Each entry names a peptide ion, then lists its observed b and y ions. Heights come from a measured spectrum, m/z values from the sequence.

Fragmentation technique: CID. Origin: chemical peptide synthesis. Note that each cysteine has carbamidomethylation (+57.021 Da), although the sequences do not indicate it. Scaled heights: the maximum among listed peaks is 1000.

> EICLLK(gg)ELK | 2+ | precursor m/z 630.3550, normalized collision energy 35
	509.292,1000 = y7 2+
	744.461,580 = y5
	1017.576,390 = y7
	857.545,350 = y6
	389.239,300 = y3
	565.834,280 = y8 2+
	1113.597,240 = b8
	260.197,180 = y2
	871.471,180 = b6
	516.249,170 = b4
	500.760,130 = b7 2+
	403.165,120 = b3
	1000.513,100 = b7
	243.134,80 = b2
	557.302,30 = b8 2+
	1130.660,10 = y8

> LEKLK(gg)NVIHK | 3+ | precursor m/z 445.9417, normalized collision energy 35
	426.756,1000 = y6 2+
	611.867,510 = y9 2+
	547.346,370 = y8 2+
	420.751,210 = b6 2+
	496.324,160 = y4
	595.356,150 = b9 2+
	243.134,120 = b2
	397.256,80 = y3
	284.172,40 = y2
	147.113,30 = y1
	470.285,30 = b7 2+
	363.729,20 = b5 2+
	526.827,20 = b8 2+
	610.367,20 = y5
	484.313,10 = b4

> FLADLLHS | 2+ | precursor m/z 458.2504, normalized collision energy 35
	655.341,1000 = y6
	261.160,360 = b2
	584.304,110 = y5
	405.729,60 = b7 2+
	332.197,50 = b3
	768.425,50 = y7
	356.193,40 = y3
	469.277,40 = y4
	243.109,30 = y2
	447.224,20 = b4
	560.308,20 = b5
	673.392,20 = b6

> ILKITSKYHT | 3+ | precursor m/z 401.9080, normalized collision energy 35
	489.274,1000 = y8 2+
	545.816,449 = y9 2+
	392.768,333 = b7 2+
	542.829,154 = b9 2+
	368.685,128 = y6 2+
	227.175,103 = b2
	129.066,51 = y2 2+
	736.362,38 = y6
	849.446,38 = y7
	120.066,26 = y1
	355.270,26 = b3
	420.188,26 = y3
	425.227,26 = y7 2+
	468.354,26 = b4
	318.161,13 = y5 2+
	635.315,13 = y5